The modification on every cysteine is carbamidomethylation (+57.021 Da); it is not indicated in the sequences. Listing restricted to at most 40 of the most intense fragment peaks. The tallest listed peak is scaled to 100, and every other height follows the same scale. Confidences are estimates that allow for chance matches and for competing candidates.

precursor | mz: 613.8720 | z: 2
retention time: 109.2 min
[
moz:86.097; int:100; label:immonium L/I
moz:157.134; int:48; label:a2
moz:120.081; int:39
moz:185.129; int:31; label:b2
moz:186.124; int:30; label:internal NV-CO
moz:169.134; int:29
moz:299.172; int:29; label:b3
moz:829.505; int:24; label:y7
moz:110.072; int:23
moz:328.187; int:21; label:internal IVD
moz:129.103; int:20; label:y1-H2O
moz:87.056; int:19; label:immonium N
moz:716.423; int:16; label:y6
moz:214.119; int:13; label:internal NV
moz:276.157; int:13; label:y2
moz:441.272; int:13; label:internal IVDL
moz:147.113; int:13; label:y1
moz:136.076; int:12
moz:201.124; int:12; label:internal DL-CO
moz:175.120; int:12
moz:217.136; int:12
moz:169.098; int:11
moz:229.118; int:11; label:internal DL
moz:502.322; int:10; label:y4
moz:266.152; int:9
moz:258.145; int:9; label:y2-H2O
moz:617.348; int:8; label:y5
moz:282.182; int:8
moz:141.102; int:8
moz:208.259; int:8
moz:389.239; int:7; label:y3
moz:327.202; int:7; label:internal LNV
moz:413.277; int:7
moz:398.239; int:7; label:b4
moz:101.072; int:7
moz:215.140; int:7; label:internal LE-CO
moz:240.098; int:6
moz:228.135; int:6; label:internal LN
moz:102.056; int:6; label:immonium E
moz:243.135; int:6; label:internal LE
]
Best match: ALNVIVDLLEK, probability 99%
Chemical formula: C56H99N13O17
Calculated mass: 1225.7282 Da
Mass error: +1.0 ppm
Protein match: Secernin 3 (SCRN3, A0ABI7ZBR8)
Location: 126-136
Organism: Felis catus
Precursor neutral mass: 1225.729 Da
Residues whose order the peaks leave open: A1-L2

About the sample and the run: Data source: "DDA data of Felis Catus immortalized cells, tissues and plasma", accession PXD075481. Derived from Felis catus. Peptides were produced with trypsin as the protease. Fragment spectra were generated by HCD and measured on Q Exactive HF.